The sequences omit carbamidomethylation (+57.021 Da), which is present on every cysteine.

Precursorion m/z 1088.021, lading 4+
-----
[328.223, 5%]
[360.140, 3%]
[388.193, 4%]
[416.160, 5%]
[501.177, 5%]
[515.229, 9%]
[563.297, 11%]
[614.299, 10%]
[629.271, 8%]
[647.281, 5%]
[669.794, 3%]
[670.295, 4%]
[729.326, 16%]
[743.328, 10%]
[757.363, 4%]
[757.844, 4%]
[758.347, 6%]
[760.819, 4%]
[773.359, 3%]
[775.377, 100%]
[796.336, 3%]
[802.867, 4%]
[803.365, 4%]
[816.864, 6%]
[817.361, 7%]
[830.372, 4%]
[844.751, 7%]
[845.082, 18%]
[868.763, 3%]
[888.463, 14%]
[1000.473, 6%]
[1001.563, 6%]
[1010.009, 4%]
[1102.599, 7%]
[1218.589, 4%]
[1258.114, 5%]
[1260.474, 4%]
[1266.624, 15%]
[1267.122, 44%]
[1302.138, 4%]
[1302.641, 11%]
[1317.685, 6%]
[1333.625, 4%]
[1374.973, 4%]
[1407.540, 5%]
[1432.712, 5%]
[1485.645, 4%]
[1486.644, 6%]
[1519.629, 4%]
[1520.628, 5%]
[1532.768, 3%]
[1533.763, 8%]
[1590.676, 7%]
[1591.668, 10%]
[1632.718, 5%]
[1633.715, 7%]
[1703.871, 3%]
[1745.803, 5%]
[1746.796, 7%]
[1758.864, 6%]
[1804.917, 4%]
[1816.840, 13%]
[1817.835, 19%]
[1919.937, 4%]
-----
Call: LITEENEEEHNFFLAPGTCVVDTGITN[Deamidated]SQTLIPDCQKK (fairly confident, 95%)
Monoisotopic mass: 4348.0515 Da
Backbone bonds with an ion: 19 of 37
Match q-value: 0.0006
Protein: Nibrin (NBN, O60934)
Residues: 251-288
Order not fixed by the main ion series: E4-N11, G17-V20, G24-I25, S28-Q29, T30-L31, P33-D34, C35-K38
Matched peaks:
-----
[328.223, 5%] b3
[360.140, 3%] int. TEE
[388.193, 4%] y6^2
[416.160, 5%] int. PGTC
[501.177, 5%] int. PDCQ
[515.229, 9%] int. PGTCV
[563.297, 11%] y4
[614.299, 10%] int. PGTCVV
[629.271, 8%] int. PDCQK
[647.281, 5%] ?
[669.794, 3%] b11^2
[670.295, 4%] b11^2+i
[729.326, 16%] ?
[743.328, 10%] b12^2
[757.363, 4%] y6-H2O
[757.844, 4%] ?
[758.347, 6%] y6-NH3
[760.819, 4%] ?
[773.359, 3%] ?
[775.377, 100%] y6
[796.336, 3%] ?
[802.867, 4%] ?
[803.365, 4%] ?
[816.864, 6%] b13^2
[817.361, 7%] b13^2+i
[830.372, 4%] ?
[844.751, 7%] ?
[845.082, 18%] y23^3
[868.763, 3%] y24^3
[888.463, 14%] y7
[1000.473, 6%] ?
[1001.563, 6%] ?
[1010.009, 4%] y18^2
[1102.599, 7%] y9
[1218.589, 4%] y22^2
[1258.114, 5%] y23-H2O^2
[1260.474, 4%] ?
[1266.624, 15%] ?
[1267.122, 44%] y23^2
[1302.138, 4%] ?
[1302.641, 11%] y24^2
[1317.685, 6%] y11
[1333.625, 4%] ?
[1374.973, 4%] y36^3
[1407.540, 5%] ?
[1432.712, 5%] y12
[1485.645, 4%] b12
[1486.644, 6%] b12+i
[1519.629, 4%] ?
[1520.628, 5%] ?
[1532.768, 3%] ?
[1533.763, 8%] y13
[1590.676, 7%] ?
[1591.668, 10%] ?
[1632.718, 5%] b13
[1633.715, 7%] b13+i
[1703.871, 3%] y15
[1745.803, 5%] b14
[1746.796, 7%] b14+i
[1758.864, 6%] ?
[1804.917, 4%] y16
[1816.840, 13%] b15
[1817.835, 19%] b15+i
[1919.937, 4%] y17
-----

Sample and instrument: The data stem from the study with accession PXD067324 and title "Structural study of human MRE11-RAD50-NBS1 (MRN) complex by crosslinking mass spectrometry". Sample from Homo sapiens. Sample conditions: material: purified recombinant MRN complex with ATM and DNA; strain: Expi293F (expression host); treatment: BS3 crosslinking with 80 bp dsDNA, ATP and ATM; extract: in-gel trypsin digest. Digestion of the proteins employed trypsin. The peptides were measured on Orbitrap Exploris 480. Fragments with a clear isotope pattern were recalculated as singly charged ions.